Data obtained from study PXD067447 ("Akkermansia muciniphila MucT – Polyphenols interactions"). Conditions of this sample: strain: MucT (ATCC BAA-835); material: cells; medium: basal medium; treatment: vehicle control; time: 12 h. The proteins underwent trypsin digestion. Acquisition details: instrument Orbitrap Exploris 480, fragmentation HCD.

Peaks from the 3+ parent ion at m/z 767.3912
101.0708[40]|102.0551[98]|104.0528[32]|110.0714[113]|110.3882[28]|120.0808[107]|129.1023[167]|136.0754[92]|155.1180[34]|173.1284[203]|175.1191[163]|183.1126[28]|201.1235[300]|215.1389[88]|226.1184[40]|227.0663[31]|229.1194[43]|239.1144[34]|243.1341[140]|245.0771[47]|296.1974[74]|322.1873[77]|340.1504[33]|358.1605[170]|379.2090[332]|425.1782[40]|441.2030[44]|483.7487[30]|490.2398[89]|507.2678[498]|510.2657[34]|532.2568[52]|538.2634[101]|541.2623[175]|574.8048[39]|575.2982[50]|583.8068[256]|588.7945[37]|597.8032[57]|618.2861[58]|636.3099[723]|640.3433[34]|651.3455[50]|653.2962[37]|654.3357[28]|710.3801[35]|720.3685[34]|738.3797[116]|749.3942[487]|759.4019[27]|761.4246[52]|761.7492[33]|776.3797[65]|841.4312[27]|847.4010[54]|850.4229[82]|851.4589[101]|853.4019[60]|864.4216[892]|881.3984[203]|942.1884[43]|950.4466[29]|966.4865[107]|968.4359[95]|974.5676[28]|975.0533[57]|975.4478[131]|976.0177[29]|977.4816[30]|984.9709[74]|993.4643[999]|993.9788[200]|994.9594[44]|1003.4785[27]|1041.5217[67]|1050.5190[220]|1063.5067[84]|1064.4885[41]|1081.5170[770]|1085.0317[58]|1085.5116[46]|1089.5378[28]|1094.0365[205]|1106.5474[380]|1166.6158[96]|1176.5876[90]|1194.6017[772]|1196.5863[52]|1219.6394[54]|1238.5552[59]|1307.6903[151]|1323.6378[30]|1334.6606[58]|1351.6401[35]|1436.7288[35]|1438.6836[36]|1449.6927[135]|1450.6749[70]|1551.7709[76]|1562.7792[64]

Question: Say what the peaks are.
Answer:
- y1 +R, 175.12
- y2 +F, 322.19
- y3 +G, 379.21
- y4 +Q, 507.27
- y5 +E, 636.31
- y6 +L, 749.39
- y7 +D, 864.42
- y8 +E, 993.46
- y9 +L, 1106.55
- y10 +I, 1219.64
- y11 +D, 1334.66
- y12 +D, 1449.69
- y13 +I, 1562.78
- y14^2+ +H, 850.42
- y17^2+ +GTE, 993.98
- y18^2+ +I, 1050.52
- y19^2+ +S, 1094.04
- b2 +LS, 201.12
- b7, 738.38
- b8 +I, 851.46
- b9 +D, 966.49
- b9^2+, 483.75
- b10 +D, 1081.52
- b10^2+, 541.26
- b11 +I, 1194.60
- b11^2+, 597.80
- b12 +L, 1307.69
- b13 +E, 1436.73
- b14^2+ +D, 776.38
- y4-17, 490.24
- y7-17, 847.40
- y8-18, 975.45
- y17-18^2+, 984.97
- y19-18^2+, 1085.03
- y19-17^2+, 1085.51
- b2-18, 183.11
- b3-18, 296.20
- b7-18, 720.37
- b10-18^2+, 532.26
- b11-18, 1176.59
- b11-18^2+, 588.79
- a2, 173.13
- a7, 710.38
- int LE-28, 215.14
- int ED-18, 227.07
- int ID, 229.12
- int LE, 243.13
- int ED, 245.08
- int LED-18, 340.15
- int LED, 358.16
- int GTEH, 425.18
- Imm-Q, 101.07
- Imm-E, 102.06
- Imm-H, 110.07
- Imm-F, 120.08

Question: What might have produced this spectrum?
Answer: LSIGTEHIDDILEDLEQGFR, 0.90

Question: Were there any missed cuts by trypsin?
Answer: Missed sites: 0.

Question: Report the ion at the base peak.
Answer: You are looking at y8 at m/z 993.4643, which corresponds to the last 8 residues (EDLEQGFR), charge 1+.